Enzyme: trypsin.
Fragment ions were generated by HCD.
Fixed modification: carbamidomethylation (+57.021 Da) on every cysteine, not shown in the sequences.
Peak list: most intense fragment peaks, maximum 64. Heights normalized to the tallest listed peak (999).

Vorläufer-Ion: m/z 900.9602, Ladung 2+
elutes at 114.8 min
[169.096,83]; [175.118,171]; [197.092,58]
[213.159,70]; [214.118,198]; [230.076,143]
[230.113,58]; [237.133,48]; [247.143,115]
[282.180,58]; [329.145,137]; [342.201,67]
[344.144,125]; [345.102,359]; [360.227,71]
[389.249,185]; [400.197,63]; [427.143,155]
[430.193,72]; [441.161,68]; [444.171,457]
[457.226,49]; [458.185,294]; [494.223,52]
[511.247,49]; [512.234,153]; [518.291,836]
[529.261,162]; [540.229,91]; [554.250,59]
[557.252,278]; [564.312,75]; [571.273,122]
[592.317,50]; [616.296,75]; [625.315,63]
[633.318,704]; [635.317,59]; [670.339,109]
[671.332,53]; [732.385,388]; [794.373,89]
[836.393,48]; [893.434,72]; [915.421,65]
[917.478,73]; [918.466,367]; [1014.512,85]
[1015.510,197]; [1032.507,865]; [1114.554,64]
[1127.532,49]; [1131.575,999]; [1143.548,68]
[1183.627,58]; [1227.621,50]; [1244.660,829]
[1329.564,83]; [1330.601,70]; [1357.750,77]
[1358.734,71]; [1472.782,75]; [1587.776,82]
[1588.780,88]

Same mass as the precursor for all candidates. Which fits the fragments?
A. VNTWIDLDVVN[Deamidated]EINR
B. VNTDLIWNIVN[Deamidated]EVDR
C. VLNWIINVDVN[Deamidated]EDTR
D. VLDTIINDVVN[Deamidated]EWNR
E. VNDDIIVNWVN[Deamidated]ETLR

E

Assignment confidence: 0.99
Annotated peaks: 175.12 y1; 389.25 y3; 518.29 y4; 633.32 y5; 732.39 y6; 918.47 y7; 1032.51 y8; 1131.58 y9; 1244.66 y10; 1357.75 y11; 1472.78 y12; 214.12 b2; 329.15 b3; 444.17 b4; 557.25 b5; 670.34 b6; 616.30 y5-NH3; 1114.55 y9-NH3; 1227.62 y10-NH3; 197.09 b2-NH3; 427.14 b4-NH3; 540.23 b5-NH3; 529.26 a5; 213.16 int(IV); 230.08 int(ND); 342.20 int(DII); 344.14 int(DDI); 345.10 int(NDD); 400.20 int(VNW); 457.23 int(DDII); 458.19 int(NDDI)